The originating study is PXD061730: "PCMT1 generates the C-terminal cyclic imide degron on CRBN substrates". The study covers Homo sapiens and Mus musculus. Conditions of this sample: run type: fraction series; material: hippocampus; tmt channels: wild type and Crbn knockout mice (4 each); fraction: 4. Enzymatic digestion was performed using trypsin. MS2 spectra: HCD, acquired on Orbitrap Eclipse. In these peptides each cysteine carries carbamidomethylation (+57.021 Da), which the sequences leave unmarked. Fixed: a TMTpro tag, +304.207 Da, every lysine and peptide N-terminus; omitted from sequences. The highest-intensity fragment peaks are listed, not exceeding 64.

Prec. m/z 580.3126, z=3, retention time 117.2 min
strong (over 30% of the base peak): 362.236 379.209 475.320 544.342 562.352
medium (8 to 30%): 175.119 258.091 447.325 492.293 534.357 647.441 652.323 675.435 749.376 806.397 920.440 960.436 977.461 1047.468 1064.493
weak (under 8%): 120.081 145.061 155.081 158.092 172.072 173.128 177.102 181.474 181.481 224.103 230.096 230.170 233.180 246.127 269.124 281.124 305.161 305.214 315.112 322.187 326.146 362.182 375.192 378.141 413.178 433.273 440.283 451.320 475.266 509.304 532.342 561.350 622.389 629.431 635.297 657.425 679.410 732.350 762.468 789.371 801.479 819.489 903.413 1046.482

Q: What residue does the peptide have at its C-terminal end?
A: Arginine, R.

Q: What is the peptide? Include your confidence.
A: GLSISGNGPCLGFR
Chance of being right: 0.99

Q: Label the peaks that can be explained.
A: {"120.081": "immonium F", "145.061": "internal-SG", "155.081": "internal-GP", "158.092": "y1-NH3", "172.072": "internal-GN", "175.119": "y1", "230.096": "internal-PC-CO", "258.091": "internal-PC", "269.124": "internal-NGP", "305.161": "y2-NH3", "305.214": "intact tag", "315.112": "internal-GPC", "322.187": "y2", "326.146": "internal-GNGP", "362.182": "y3-NH3", "362.236": "b1", "375.192": "y6^2", "379.209": "y3", "447.325": "a2", "475.266": "y4-NH3", "475.320": "b2", "492.293": "y4", "534.357": "a3", "544.342": "b3-H2O", "562.352": "b3", "635.297": "y5-NH3", "647.441": "a4", "652.323": "y5", "657.425": "b4-H2O", "675.435": "b4", "732.350": "y6-NH3", "749.376": "y6", "762.468": "b5", "789.371": "y7-NH3", "801.479": "b6-H2O", "806.397": "y7", "819.489": "b6", "903.413": "y8-NH3", "920.440": "y8", "960.436": "y9-NH3", "977.461": "y9", "1046.482": "y10-H2O", "1047.468": "y10-NH3", "1064.493": "y10"}

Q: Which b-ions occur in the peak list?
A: b1, b2, b3, b4, b5 and b6.

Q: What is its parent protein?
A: Long-chain-fatty-acid--CoA ligase 6 (ACSL6, Q9UKU0, Homo sapiens), residues 99 to 112; it is shared, with other genes numbering 1.

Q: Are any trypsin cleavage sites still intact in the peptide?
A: There are none.

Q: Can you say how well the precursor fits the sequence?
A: The theoretical m/z is 580.3125, which gives an error of +0.2 ppm.